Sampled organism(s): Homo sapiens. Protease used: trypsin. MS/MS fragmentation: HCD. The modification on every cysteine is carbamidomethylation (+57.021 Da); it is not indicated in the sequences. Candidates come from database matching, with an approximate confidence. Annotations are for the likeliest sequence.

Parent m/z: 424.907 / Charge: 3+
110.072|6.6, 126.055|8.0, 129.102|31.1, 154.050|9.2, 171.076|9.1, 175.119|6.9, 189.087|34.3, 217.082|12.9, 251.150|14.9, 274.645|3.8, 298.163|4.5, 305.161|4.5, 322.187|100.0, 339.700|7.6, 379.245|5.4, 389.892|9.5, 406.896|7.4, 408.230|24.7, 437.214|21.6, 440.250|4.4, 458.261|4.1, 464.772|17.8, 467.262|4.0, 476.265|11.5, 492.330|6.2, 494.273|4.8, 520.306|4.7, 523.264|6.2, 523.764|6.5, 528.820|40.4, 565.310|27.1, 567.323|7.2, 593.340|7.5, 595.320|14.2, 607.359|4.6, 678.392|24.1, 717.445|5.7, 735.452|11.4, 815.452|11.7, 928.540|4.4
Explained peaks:
y1: 175.119
y2: 322.187
y3: 437.214
y4: 565.310
y5: 678.392
y5²⁺: 339.700
y6: 815.452
y6²⁺: 408.230
y7: 928.540
y7²⁺: 464.772
y8²⁺: 528.820
y9²⁺: 593.340
b2: 217.082
b4: 458.261
b5: 595.320
b5²⁺: 298.163
b8²⁺: 476.265
y2-NH3: 305.161
y4-NH3²⁺: 274.645
y8-NH3²⁺: 520.306
b4-H2O: 440.250
b8-H2O²⁺: 467.262
a2: 189.087
a5: 567.323
int LH: 251.150
int KLH: 379.245
int KLHL: 492.330
int HLKD: 494.273
H immonium: 110.072
Possible sequences:
1. SEKLHLKDFR 0.99
Protein: Transmembrane protein 51 (TMEM51, Q9NW97); Location: 208-217; Measured neutral mass: 1271.699 Da; Stretches of unproven order: none